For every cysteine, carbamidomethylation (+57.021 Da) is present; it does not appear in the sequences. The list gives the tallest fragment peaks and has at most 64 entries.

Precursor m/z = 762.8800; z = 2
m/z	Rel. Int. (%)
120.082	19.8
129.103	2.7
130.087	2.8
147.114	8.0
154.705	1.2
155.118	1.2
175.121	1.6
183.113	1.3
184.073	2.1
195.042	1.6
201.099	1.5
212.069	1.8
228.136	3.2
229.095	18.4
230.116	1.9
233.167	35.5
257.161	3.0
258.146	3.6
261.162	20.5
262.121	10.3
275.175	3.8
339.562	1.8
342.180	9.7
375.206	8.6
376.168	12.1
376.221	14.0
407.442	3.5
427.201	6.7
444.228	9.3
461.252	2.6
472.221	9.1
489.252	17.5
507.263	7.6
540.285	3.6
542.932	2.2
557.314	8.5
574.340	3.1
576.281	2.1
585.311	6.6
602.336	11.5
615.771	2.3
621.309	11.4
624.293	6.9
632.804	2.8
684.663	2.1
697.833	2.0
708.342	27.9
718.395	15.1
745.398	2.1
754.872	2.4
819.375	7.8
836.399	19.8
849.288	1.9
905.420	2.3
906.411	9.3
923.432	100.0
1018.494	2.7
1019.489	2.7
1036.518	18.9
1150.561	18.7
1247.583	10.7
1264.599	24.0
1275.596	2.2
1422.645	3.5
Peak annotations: {"923.432": "y8", "233.167": "a2", "708.342": "y6", "1264.599": "y11", "261.162": "b2", "120.082": "immonium F", "836.399": "y7", "1036.518": "y9", "1150.561": "y10", "229.095": "NN internal", "489.252": "b4", "376.221": "y3", "602.336": "b5", "621.309": "y5", "1247.583": "y11-NH3", "262.121": "FN internal", "342.180": "NNL internal", "906.411": "y8-NH3", "472.221": "b4-NH3", "375.206": "b3", "147.114": "y1", "819.375": "y7-NH3", "507.263": "y4", "624.293": "y11-NH3²⁺", "585.311": "b5-NH3", "275.175": "y2", "258.146": "y2-NH3", "228.136": "NL internal", "574.340": "a5", "257.161": "y2-H2O", "130.087": "y1-NH3", "632.804": "y11²⁺", "1019.489": "y9-NH3", "1018.494": "b9", "129.103": "y1-H2O", "461.252": "a4", "905.420": "y8-H2O", "697.833": "y12-NH3²⁺", "230.116": "TQ internal", "201.099": "NN-CO internal"}
Peptide: IFNNLSQSNMTQK
ID confidence: strong
Alternatives: none
Chemical formula: C64H105N19O22S
Matched intensity: 84%
Cleavages seen: 11 of 12
Organism: Homo sapiens
Measured neutral mass: 1523.745 Da
Order not shown by the fragments: I1-F2

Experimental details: The sample was prepared from Homo sapiens. Fragmentation was done with HCD.